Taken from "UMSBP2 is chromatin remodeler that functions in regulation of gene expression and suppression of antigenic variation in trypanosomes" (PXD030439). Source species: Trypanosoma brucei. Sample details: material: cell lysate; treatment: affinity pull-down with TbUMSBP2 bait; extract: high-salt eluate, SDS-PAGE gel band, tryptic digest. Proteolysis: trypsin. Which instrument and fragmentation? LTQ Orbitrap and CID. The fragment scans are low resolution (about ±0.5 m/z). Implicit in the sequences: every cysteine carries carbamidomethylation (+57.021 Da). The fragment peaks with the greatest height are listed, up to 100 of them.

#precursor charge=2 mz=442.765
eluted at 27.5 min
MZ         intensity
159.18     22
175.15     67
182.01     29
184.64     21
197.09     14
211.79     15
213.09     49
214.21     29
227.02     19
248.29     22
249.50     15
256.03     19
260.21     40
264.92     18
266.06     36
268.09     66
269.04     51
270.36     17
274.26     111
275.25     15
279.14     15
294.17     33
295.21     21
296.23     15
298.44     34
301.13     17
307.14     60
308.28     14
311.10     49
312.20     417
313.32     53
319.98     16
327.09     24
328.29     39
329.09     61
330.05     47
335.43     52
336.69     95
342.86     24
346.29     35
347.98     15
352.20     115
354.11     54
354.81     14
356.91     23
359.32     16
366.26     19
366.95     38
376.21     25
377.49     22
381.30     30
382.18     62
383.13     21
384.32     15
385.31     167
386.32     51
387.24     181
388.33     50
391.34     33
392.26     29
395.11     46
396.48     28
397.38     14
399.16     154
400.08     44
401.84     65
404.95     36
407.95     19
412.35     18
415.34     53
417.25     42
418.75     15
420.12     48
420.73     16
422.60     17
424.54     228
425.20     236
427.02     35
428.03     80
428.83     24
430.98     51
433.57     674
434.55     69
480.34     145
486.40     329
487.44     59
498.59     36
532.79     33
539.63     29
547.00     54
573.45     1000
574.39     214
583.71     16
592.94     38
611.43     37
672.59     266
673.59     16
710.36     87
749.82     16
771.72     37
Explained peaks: 175.15 -> y1, 274.26 -> y2, 387.24 -> y3, 486.40 -> y4, 573.45 -> y5, 672.59 -> y6, 336.69 -> y6++, 385.31 -> y7++, 213.09 -> b2, 312.20 -> b3, 399.16 -> b4, 611.43 -> b6, 710.36 -> b7, 294.17 -> b3-H2O, 381.30 -> b4-H2O, 480.34 -> b5-H2O, 433.57 -> parent-H2O++, 388.33 -> y3 iso1, 400.08 -> b4 iso1, 487.44 -> y4 iso1, 574.39 -> y5 iso1, 673.59 -> y6 iso1
Interpretation: DPVSVLVR (confidence 99%)
PTMs: none
Matched intensity: 59%
Source protein: C2 domain-containing protein (Tb07.28B13.500, Q57WH0)
Species: Trypanosoma brucei
Observed mass: 883.515 Da